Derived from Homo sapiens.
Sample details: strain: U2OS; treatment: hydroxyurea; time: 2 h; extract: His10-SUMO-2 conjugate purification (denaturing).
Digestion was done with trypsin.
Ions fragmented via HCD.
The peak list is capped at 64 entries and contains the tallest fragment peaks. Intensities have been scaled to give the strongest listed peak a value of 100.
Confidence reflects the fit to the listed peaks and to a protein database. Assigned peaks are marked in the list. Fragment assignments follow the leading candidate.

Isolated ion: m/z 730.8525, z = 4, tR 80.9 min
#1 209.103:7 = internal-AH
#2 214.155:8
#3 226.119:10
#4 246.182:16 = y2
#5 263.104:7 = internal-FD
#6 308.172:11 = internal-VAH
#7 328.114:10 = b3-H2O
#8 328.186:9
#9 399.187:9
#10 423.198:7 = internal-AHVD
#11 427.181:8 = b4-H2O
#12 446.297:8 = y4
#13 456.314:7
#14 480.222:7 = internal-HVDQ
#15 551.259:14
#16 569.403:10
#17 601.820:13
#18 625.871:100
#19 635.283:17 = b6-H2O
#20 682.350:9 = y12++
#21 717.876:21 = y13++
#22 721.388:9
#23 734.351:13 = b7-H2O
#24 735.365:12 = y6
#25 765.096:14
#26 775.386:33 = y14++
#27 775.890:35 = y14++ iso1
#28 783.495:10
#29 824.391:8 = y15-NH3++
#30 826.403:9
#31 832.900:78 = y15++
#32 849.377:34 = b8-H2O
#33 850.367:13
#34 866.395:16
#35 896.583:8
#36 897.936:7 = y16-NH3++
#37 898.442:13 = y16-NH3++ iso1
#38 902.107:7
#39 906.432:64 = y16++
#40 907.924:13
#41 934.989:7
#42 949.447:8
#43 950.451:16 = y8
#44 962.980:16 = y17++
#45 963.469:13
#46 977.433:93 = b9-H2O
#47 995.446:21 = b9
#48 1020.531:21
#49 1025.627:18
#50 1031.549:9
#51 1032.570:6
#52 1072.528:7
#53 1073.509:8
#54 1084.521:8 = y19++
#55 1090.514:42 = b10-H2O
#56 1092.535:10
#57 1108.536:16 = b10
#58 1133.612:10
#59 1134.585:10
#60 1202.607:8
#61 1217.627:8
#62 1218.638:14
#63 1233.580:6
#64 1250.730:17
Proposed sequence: ESEVAHVDQLFDDASRAVTNC[+57.0215]ESLVK via the M+1 peak [probable]
Formula: C122H195N35O46S | Theoretical neutral mass: 2918.3716 Da | Intensity explained: 58% | From protein: Histone-lysine N-methyltransferase SETDB1 (SETDB1, Q15047) | Taxon: Homo sapiens | Observed mass: 2919.381 Da (M+1 peak)